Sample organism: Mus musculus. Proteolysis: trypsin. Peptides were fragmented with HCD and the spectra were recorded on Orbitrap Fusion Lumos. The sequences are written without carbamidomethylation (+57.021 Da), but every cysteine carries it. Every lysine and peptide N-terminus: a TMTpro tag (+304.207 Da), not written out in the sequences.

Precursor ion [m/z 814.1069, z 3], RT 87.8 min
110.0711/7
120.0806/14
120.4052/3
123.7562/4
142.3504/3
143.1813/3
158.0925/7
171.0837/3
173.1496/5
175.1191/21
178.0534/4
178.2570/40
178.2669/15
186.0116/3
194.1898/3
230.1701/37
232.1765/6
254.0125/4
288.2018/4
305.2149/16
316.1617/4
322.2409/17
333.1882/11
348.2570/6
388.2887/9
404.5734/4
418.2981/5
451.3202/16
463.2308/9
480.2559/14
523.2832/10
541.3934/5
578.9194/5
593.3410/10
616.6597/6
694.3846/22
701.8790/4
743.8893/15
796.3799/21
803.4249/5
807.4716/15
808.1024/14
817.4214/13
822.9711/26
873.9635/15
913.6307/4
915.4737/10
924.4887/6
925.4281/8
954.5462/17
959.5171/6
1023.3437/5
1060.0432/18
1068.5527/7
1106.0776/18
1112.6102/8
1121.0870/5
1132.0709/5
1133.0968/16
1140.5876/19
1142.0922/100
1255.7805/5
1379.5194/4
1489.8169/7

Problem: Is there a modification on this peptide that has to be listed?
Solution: Yes. Mods: dioxidation on W1.

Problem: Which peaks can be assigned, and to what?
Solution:
m/z 175.12: y1 +R
m/z 333.19: y3 +GT
m/z 480.26: y4 +F
m/z 593.34: y5 +I
m/z 694.38: y6 +T
m/z 807.47: y7 +I
m/z 954.55: y8 +F
m/z 822.97: y11(2+) +EEK
m/z 959.52: y14(2+) +GTD
m/z 523.28: b1 +W[Dioxidation]
m/z 796.38: b4 +GTD
m/z 925.43: b5 +E
m/z 743.89: b7(2+) +EK
m/z 817.42: b8(2+) +F
m/z 873.96: b9(2+) +I
m/z 924.49: b10(2+) +T
m/z 158.09: y1-NH3
m/z 316.16: y3-NH3
m/z 463.23: y4-NH3
m/z 915.47: b10-H2O(2+)
m/z 808.10: parent-H2O(3+)
m/z 120.08: Imm-F
m/z 305.21: whole tag

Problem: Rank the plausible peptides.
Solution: {"W[Dioxidation]GTDEEKFITIFGTR": "very likely"}

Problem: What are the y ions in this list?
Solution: y1, y3, y4, y5, y6, y7, y8, y11 and y14.

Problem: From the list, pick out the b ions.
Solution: b1, b4, b5, b7, b8, b9 and b10.

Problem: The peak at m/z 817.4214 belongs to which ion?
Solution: The peak at m/z 817.4214 comes from b8(2+), that is, the first 8 residues (WGTDEEKF), charge 2+.

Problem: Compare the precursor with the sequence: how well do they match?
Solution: The m/z calculates to 814.1050, so the error is +2.4 ppm.